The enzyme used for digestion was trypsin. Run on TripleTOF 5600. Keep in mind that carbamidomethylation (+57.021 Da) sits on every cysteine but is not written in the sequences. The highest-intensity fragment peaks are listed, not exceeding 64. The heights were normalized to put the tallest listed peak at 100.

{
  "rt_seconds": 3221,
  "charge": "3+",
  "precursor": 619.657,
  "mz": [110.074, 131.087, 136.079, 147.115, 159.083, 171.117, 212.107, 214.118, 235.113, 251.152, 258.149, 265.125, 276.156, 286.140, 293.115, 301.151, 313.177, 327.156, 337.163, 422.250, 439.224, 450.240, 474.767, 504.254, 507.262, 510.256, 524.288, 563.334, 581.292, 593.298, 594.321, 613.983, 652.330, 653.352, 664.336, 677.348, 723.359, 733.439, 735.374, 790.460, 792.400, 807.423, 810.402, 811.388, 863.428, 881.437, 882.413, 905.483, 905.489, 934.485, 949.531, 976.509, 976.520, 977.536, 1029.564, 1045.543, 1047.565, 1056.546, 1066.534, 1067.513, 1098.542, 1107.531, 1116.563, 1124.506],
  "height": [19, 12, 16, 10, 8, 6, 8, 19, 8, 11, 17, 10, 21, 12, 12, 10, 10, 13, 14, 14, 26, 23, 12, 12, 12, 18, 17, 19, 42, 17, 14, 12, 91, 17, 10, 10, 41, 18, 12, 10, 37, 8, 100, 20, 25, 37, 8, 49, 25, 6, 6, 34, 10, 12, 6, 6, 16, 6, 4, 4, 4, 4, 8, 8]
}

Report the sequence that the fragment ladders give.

In neutral form, the 3+ precursor at m/z 619.657 has a mass of 1855.949 Da.

The y ions, taken from the C-terminus, build up from water plus a proton (19.018):
y1 147.115: +128.097 = K
y2 276.156: +129.041 = E
y3 439.224: +163.068 = Y
y4 510.256: +71.032 = A
y5 581.292: +71.036 = A
y6 652.330: +71.038 = A
y7 723.359: +71.029 = A
y8 810.402: +87.043 = S
y9 881.437: +71.035 = A
y(n) 1067.513: +186.076 = maybe W, or A + D, or E + G; order not shown
From the end of the y ladder to the whole peptide (MH+): 789.44 = a gap, left open

The b ions, taken from the N-terminus, build up from a proton (1.007):
b(n) 450.240: +449.233 = a gap, left open
b(n) 563.334: +113.094 = L/I
b(n) 733.439: +170.105 = maybe A + V, or G + L/I; order not shown
b(n) 790.460: +57.021 = G
b(n) 905.483: +115.023 = D
b(n) 976.520: +71.037 = A
b(n) 1047.565: +71.045 = A

Result: [gap 449.233]L[gap 170.105]GDAASAAAAYEK, incomplete where a mass is shown. L is written for L/I.

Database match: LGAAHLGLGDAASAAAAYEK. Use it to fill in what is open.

The gap of 449.233 is LGAAH, calculated 449.239.
The gap of 170.105 is GL, calculated 170.106.
The peptide's calculated mass is 1855.943 Da.

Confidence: secure, 99%
Peak annotations:
110.074 immonium H
147.115 y1
214.118 AAA internal
251.152 HL internal
258.149 y2-H2O
276.156 y2
286.140 LGD internal
293.115 YE internal
301.151 AASA internal
337.163 GAAH internal
422.250 a5
439.224 y3
450.240 b5
510.256 y4
524.288 b12 2+
563.334 b6
581.292 y5
594.321 b14-H2O 2+
613.983 prec-NH3 3+
652.330 y6
723.359 y7
733.439 b8
790.460 b9
792.400 y8-H2O
810.402 y8
863.428 y9-H2O
881.437 y9
905.483 b10
976.520 b11
1029.564 b12-H2O
1047.565 b12
1067.513 y11
1116.563 b13-H2O
1124.506 y12